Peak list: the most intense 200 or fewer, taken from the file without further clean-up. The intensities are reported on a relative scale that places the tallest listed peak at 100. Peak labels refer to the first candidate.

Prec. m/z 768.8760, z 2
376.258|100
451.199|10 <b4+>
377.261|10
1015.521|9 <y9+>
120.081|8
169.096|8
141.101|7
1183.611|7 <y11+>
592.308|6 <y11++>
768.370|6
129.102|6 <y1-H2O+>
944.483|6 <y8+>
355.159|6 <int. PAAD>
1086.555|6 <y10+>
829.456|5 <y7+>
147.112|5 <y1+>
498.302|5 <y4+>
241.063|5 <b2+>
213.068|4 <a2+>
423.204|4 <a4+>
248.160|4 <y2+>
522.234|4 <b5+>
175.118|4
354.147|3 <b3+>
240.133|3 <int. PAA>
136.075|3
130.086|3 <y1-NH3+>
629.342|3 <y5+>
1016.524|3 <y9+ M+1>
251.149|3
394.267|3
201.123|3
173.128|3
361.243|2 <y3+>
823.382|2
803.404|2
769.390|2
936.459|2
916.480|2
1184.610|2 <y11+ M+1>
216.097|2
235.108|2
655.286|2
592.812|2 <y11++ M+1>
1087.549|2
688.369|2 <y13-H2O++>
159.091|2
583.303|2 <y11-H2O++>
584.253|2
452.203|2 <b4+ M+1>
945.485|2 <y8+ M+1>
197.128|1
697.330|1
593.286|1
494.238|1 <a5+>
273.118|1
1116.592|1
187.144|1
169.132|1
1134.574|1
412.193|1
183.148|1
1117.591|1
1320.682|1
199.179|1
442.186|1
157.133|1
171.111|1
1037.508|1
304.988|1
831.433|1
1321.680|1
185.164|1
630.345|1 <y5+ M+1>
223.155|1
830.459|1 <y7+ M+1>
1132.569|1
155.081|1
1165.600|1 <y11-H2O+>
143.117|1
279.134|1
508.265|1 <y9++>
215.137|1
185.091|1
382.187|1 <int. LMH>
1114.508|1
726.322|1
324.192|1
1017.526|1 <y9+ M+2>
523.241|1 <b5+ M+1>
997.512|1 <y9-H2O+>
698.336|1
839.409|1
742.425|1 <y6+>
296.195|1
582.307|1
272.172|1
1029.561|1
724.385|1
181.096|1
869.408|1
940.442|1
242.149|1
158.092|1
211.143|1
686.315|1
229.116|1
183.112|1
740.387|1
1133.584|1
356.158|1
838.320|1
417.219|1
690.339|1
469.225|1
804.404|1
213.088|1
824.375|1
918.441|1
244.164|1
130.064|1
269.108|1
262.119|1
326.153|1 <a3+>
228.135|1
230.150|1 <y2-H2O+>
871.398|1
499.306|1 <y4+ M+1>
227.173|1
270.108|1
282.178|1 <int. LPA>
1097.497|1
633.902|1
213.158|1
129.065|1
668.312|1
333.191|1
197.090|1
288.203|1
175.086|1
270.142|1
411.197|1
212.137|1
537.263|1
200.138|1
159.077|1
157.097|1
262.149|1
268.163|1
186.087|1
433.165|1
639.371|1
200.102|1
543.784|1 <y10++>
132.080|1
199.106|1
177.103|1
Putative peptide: C(+39.99)PLPAADSLMHLTK
Estimated probability: 75%
Neutral mass: 1535.737 Da

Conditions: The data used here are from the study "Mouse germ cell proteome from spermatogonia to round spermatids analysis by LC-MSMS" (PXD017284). Sample organism: Mus musculus. Conditions of this sample: material: male germ cells; fraction: fraction 4. The enzyme used for digestion was trypsin. The instrument was Q Exactive HF, and the fragmentation method was HCD.